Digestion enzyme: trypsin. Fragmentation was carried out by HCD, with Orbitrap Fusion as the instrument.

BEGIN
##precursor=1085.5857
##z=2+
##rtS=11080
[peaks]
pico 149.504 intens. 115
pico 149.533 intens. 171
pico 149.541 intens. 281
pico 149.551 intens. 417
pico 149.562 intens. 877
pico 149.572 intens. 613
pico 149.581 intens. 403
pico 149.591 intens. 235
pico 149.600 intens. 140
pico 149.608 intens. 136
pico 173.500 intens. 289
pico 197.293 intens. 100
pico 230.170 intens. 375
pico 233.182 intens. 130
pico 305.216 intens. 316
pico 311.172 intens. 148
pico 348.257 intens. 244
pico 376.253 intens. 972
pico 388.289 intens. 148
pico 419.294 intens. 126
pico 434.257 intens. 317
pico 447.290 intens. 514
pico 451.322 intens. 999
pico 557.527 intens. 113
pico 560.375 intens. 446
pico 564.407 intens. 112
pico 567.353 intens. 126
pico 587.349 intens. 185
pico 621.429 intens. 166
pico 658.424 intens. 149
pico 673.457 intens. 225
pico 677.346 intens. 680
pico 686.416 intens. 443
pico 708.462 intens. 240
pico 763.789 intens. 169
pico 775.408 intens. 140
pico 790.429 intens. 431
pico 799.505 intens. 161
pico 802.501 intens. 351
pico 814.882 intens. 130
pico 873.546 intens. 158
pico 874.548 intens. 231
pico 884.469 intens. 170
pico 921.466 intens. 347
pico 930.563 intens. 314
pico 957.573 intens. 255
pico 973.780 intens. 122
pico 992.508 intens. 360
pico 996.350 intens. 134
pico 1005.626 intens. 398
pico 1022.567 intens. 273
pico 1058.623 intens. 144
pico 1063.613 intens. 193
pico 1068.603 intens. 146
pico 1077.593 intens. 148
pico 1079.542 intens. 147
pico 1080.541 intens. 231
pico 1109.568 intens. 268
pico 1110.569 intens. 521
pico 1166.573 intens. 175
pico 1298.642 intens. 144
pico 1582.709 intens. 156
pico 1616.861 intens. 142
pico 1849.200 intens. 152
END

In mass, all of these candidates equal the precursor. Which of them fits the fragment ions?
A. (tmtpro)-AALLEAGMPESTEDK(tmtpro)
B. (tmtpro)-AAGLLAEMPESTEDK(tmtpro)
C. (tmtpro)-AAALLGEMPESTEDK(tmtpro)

A
Totals of matched b and y ions: 9 for A, 5 for B and 5 for C.

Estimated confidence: high, 99%
Peak annotations: 451.32 [y1+], 1109.57 [y7+], 376.25 [b1+], 447.29 [b2+], 560.38 [b3+], 673.46 [b4+], 802.50 [b5+], 873.55 [b6+], 930.56 [b7+], 348.26 [a1+], 419.29 [a2+], 305.22 [tag ion]
Looks chimeric with: (tmtpro)-EQDIMASSPSLSGIK(tmtpro) [z=2] - 564.41 [y2+], 621.43 [y3+], 677.35 [b3+], 708.46 [y4+], 790.43 [b4+], 921.47 [b5+], 992.51 [b6+], 1005.63 [y7+], 1079.54 [b7+], 1166.57 [b8+]